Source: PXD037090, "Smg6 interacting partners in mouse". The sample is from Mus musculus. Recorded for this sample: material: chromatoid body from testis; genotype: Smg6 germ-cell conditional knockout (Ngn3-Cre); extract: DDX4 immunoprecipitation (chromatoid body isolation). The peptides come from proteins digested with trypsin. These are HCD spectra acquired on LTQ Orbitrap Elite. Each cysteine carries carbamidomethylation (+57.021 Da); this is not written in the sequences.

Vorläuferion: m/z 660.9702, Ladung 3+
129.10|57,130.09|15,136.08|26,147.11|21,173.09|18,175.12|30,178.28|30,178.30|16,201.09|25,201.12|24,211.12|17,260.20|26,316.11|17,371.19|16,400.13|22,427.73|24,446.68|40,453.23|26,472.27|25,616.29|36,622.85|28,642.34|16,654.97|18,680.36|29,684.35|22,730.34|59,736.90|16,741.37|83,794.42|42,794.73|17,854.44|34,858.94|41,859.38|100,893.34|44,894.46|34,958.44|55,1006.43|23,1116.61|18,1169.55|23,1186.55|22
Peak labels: 136.08 = imm(Y) | 175.12 = y1 | 400.13 = b3-NH3 | 446.68 = b7-H2O(2+) | 453.23 = y3 | 616.29 = y4 | 654.97 = precursor-H2O(3+) | 730.34 = y5 | 859.38 = y6 | 893.34 = b7-NH3 | 958.44 = y7 | 1006.43 = b8-NH3 | 1169.55 = y9-NH3 | 1186.55 = y9
Suggested sequence: QQCYSKDIVENYFMR
Est. probability: 99%
Precursor mass error: +0.9 ppm | Matched intensity: 43% | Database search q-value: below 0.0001 | Protein: Transcription intermediary factor 1-beta (Trim28, Q62318) | Position in protein: 123-137 | Organism: Mus musculus | Measured neutral mass: 1979.889 Da | Order not shown by the fragments: Q1-K6, D7-I8, F13-M14
Probable co-eluting peptide: ARPFPDGLAEDIDKGEVSARQELK/4 at m/z 661.09, with 147.11 = y1 | 260.20 = y2 | 472.27 = b4 | 684.35 = b6 | 741.37 = b7 | 1116.61 = y10